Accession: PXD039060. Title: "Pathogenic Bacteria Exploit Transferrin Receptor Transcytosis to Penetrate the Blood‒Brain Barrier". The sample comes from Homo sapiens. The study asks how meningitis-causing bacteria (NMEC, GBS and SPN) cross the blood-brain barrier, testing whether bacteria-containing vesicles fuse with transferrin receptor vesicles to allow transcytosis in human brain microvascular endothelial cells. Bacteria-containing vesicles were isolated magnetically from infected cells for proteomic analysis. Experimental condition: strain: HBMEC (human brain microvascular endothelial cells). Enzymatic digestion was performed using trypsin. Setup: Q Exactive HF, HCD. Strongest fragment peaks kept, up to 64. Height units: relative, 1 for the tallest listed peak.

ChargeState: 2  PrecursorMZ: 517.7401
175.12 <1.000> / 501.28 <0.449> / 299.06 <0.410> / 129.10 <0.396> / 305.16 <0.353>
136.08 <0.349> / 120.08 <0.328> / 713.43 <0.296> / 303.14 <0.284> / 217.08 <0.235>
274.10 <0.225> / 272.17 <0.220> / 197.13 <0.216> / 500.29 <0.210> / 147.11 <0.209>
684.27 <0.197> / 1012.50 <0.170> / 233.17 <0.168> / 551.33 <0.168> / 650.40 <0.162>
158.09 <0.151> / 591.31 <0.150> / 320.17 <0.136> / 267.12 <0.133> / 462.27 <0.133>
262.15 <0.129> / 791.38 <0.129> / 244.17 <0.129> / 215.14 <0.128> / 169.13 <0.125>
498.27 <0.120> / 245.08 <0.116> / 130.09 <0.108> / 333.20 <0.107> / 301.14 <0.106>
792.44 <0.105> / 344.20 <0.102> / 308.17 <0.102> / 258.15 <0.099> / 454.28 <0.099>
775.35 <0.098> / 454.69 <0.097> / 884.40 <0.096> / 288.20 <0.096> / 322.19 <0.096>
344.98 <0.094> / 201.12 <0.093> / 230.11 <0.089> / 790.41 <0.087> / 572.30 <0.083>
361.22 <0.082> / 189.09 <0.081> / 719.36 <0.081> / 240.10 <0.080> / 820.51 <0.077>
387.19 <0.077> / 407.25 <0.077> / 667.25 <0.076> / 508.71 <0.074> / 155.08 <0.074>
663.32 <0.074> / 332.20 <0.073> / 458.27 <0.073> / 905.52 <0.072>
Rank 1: DEAFYHPR
Chance of being right: 0.98
Not ruled out: none close
Calculated monoisotopic mass: 1033.4617 Da; Share of listed intensity explained: 26%; Protein match: PAX-interacting protein 1 (PAXIP1, Q6ZW49)
Assigned peaks: y1 at 175.12; imm(Y) at 136.08; imm(F) at 120.08; a2 at 217.08; y2 at 272.17; y1-NH3 at 158.09; b2 at 245.08; y6 at 790.41; y4 at 572.30; y5 at 719.36; y6-NH3++ at 387.19